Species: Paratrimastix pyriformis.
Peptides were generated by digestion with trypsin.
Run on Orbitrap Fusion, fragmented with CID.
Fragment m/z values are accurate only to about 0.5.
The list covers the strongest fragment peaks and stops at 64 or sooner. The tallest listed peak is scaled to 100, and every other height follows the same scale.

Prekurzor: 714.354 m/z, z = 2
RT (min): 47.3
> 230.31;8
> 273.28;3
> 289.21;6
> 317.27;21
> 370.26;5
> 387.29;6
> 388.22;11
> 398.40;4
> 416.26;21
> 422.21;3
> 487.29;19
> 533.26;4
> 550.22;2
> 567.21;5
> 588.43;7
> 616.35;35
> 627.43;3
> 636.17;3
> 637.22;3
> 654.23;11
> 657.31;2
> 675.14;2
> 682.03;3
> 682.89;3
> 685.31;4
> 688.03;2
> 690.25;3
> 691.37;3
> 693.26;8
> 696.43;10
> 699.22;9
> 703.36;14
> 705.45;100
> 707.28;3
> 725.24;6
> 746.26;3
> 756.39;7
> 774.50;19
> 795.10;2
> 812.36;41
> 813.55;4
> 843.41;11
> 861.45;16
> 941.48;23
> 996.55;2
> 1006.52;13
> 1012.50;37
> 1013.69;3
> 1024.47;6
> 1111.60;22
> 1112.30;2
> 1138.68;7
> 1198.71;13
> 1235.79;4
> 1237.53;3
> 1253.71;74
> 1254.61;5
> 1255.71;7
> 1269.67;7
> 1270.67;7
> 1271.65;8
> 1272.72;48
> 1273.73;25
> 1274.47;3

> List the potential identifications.
[TMT6plex]-SVAESASYNDR 99%

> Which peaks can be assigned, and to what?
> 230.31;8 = ?
> 273.28;3 = ?
> 289.21;6 = a1
> 317.27;21 = b1
> 370.26;5 = ?
> 387.29;6 = y3-NH3
> 388.22;11 = a2
> 398.40;4 = b2-H2O
> 416.26;21 = b2
> 422.21;3 = ?
> 487.29;19 = b3
> 533.26;4 = ?
> 550.22;2 = y4-NH3
> 567.21;5 = y4
> 588.43;7 = a4
> 616.35;35 = b4
> 627.43;3 = ?
> 636.17;3 = y5-H2O
> 637.22;3 = y5-NH3
> 654.23;11 = y5
> 657.31;2 = ?
> 675.14;2 = ?
> 682.03;3 = ?
> 682.89;3 = ?
> 685.31;4 = b5-H2O
> 688.03;2 = ?
> 690.25;3 = ?
> 691.37;3 = ?
> 693.26;8 = ?
> 696.43;10 = ?
> 699.22;9 = ?
> 703.36;14 = b5
> 705.45;100 = precursor-H2O++
> 707.28;3 = y6-H2O
> 725.24;6 = y6
> 746.26;3 = ?
> 756.39;7 = b6-H2O
> 774.50;19 = b6
> 795.10;2 = ?
> 812.36;41 = y7
> 813.55;4 = y7 isotope
> 843.41;11 = b7-H2O
> 861.45;16 = b7
> 941.48;23 = y8
> 996.55;2 = a8
> 1006.52;13 = b8-H2O
> 1012.50;37 = y9
> 1013.69;3 = y9 isotope
> 1024.47;6 = b8
> 1111.60;22 = y10
> 1112.30;2 = ?
> 1138.68;7 = b9
> 1198.71;13 = ?
> 1235.79;4 = ?
> 1237.53;3 = ?
> 1253.71;74 = b10
> 1254.61;5 = b10 isotope
> 1255.71;7 = ?
> 1269.67;7 = ?
> 1270.67;7 = ?
> 1271.65;8 = ?
> 1272.72;48 = ?
> 1273.73;25 = ?
> 1274.47;3 = ?

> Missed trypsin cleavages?
No, none.

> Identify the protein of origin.
Pre-mRNA-splicing factor cwc2 (PAPYR_5038, A0ABQ8UKN5), residues 447 to 457.

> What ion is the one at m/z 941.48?
The peak at m/z 941.48 is assigned to y8, which represents the last 8 residues (ESASYNDR), charge 1+.

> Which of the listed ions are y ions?
y4, y5, y6, y7, y8, y9 and y10.